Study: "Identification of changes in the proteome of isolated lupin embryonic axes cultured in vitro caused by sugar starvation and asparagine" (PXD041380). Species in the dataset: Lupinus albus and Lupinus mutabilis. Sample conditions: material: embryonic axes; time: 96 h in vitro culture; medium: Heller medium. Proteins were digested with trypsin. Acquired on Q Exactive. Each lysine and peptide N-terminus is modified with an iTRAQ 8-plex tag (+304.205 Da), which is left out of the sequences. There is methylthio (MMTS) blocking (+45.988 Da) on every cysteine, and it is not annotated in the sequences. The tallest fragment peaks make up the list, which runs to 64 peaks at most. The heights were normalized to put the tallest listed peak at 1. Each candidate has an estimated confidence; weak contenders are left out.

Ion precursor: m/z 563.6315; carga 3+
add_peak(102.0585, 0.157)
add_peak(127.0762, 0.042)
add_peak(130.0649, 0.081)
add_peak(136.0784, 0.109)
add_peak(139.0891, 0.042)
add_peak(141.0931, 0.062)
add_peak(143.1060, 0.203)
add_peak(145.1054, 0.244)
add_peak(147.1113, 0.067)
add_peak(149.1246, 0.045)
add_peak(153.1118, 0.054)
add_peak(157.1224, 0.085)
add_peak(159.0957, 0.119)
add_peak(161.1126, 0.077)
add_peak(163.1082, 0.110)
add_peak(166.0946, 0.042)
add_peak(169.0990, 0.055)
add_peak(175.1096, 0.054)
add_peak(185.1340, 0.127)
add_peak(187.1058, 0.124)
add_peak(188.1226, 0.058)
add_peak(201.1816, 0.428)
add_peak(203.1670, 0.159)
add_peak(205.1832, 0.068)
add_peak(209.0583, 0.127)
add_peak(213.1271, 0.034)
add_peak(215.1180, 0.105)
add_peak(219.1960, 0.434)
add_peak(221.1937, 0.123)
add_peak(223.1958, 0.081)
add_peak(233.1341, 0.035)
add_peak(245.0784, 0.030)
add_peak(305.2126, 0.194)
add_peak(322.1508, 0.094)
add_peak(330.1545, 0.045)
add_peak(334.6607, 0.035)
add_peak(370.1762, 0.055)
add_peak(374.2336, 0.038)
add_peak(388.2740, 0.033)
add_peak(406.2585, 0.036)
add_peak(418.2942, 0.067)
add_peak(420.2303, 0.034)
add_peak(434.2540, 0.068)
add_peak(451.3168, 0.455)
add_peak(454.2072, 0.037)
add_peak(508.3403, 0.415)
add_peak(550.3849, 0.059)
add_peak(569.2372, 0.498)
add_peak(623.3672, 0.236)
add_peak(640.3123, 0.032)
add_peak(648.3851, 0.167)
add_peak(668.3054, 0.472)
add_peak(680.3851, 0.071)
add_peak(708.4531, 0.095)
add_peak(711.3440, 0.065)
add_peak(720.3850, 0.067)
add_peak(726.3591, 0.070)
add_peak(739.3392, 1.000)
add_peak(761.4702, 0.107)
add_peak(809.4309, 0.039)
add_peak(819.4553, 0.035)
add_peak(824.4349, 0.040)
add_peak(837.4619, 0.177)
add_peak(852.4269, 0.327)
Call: CDVAIVDDGK
Match confidence: 0.99
Chemical formula: C57[13C]14H121N17[15N]2O23S2
Error: -0.5 ppm
Matched intensity: 46%
Precursor neutral mass: 1687.873 Da
Ion assignments: intact tag 305.2126, y(1) 451.3168, b(1) 454.2072, y(2) 508.3403, b(2) 569.2372, y(3) 623.3672, a(3) 640.3123, b(3) 668.3054, a(4) 711.3440, y(4)-18 720.3850, b(4) 739.3392, y(5)-18 819.4553, a(5) 824.4349, y(5) 837.4619, b(5) 852.4269